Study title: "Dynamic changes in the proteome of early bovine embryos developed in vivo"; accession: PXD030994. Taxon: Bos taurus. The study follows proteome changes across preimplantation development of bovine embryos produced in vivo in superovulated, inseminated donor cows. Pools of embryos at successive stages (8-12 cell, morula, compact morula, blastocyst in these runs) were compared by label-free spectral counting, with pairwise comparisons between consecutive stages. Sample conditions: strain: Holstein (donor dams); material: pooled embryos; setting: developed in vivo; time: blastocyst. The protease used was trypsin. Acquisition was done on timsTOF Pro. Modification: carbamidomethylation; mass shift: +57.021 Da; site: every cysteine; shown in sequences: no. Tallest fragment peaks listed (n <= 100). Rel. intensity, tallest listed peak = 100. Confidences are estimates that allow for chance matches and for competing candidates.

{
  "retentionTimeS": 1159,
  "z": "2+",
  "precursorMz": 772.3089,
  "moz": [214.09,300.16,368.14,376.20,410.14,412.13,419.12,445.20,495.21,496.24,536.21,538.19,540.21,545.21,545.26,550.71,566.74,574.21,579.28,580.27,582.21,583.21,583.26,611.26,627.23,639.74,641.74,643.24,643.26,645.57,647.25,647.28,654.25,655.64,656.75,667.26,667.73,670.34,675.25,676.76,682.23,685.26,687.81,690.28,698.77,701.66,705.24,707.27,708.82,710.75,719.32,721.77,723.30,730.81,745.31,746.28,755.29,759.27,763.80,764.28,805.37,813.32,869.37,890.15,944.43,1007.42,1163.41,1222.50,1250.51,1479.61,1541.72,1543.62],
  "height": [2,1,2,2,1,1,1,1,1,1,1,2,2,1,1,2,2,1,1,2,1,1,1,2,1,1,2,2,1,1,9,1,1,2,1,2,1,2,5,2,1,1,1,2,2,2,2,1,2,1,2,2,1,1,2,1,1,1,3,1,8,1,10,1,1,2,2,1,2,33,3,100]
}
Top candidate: FM(ox)DQHPEM(ox)DFSK [0.90]
Modifications: oxidation on M2 and oxidation on M8
Elemental formula: C66H94N16O23S2
Monoisotopic mass: 1542.6119 Da
Error: -5.6 ppm
Share of listed intensity explained: 57%
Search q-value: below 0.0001
Taxon: Bos taurus
Neutral mass: 1542.603 Da
Residues the ladder does not order: M2-D3, P6-E7, F10-K12
Fragment assignments: prec = 1543.62, y7 = 869.37, a5 = 647.25, y7-CH4SO = 805.37, b5 = 675.25, prec-NH3++ = 763.80, b9 = 1163.41, b5-CH4SO = 611.26, b4 = 538.19, y11++ = 698.77, b3 = 410.14, y8-NH3++ = 495.21, b6-NH3 = 755.29, b9++ = 582.21, y5 = 643.26, y4 = 496.24